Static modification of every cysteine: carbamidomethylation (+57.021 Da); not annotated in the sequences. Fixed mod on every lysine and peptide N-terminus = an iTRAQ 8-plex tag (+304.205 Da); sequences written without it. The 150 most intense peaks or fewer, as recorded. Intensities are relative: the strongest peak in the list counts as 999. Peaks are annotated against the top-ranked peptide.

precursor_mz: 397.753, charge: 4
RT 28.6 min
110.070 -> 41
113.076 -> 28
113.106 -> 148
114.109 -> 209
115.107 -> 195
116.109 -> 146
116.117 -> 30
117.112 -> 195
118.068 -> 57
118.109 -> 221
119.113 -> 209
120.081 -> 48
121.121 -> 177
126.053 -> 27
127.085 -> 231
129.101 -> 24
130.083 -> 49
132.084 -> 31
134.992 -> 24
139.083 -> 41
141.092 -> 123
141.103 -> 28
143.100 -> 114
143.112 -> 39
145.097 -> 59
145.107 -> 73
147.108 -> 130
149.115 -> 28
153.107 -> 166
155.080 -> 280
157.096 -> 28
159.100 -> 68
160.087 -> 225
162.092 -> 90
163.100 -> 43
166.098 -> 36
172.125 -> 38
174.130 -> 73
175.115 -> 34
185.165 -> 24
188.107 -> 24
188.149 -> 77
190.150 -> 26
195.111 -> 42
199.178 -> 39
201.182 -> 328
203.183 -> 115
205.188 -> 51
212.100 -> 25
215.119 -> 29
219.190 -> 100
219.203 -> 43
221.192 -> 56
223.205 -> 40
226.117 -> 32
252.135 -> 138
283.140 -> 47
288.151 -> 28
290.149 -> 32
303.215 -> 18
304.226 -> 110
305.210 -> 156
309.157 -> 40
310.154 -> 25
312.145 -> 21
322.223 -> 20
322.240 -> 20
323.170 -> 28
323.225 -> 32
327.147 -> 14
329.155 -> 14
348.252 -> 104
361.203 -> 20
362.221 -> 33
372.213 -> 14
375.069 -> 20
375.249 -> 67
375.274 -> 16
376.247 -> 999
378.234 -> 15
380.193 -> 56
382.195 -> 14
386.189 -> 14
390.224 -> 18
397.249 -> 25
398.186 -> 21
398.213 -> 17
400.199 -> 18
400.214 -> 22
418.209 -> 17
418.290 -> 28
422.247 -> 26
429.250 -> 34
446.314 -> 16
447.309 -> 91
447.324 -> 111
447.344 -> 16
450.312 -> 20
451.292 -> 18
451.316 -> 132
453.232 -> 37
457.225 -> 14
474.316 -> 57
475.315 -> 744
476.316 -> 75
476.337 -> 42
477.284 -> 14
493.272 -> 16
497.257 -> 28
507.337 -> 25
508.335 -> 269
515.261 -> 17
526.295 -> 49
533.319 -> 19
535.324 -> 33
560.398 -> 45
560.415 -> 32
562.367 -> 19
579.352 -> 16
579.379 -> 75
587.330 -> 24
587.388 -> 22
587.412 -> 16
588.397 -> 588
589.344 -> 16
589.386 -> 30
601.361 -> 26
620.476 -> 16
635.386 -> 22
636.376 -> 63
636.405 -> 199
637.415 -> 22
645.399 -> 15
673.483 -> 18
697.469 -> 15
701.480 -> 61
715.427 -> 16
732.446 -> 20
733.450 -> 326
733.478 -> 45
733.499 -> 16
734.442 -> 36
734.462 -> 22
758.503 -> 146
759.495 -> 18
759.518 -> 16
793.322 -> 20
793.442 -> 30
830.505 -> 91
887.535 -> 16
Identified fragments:
* 451.316 = y1 +K
* 508.335 = y2 +G
* 579.379 = y3 +A
* 636.405 = y4 +G
* 733.450 = y5 +P
* 830.505 = y6 +P
* 887.535 = y7 +G
* 376.247 = b1 +A
* 475.315 = b2 +V
* 588.397 = b3 +L
* 701.480 = b4 +L
* 758.503 = b5 +G
* 348.252 = a1
* 447.324 = a2
* 560.398 = a3
* 673.483 = a4
* 127.085 = internal-GP-CO
* 155.080 = internal-GP
* 195.111 = internal-PP
* 226.117 = internal-PGA
* 252.135 = internal-GPP
* 283.140 = internal-PGAG
* 323.170 = internal-PPGA
* 380.193 = internal-PPGAG
* 305.210 = cleaved tag
* 113.106 = reporter
* 114.109 = reporter
* 115.107 = reporter
* 116.109 = reporter
* 116.117 = reporter
* 117.112 = reporter
* 118.109 = reporter
* 119.113 = reporter
* 121.121 = reporter
* 476.316 = b2 isotope
Call: AVLLGPPGAGK
Match confidence: near certain
Runners-up: none close
Elemental formula: C59[13C]14H126N18[15N]2O18 | Intensity explained: 58% | Bond coverage: 10 of 10 | Protein match: Adenylate kinase 2, mitochondrial (Ak2, Q9WTP6) | Residues: 18-28 | Measured neutral mass: 1586.983 Da | Order not shown by the fragments: none

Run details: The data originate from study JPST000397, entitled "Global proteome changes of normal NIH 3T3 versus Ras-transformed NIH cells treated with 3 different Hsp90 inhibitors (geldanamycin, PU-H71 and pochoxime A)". Sample: Mus musculus. Sample details: material: cultured fibroblast cells; time: 24 h treatment; medium: DMEM with 10% fetal bovine serum; mixed in run: normal NIH-3T3 and Ras-transformed NIH-3T3 cells treated with vehicle (DMSO), geldanamycin, PU-H71 or pochoxime A. The proteins had been digested by trypsin. Measurements were performed with TripleTOF 5600 as the instrument.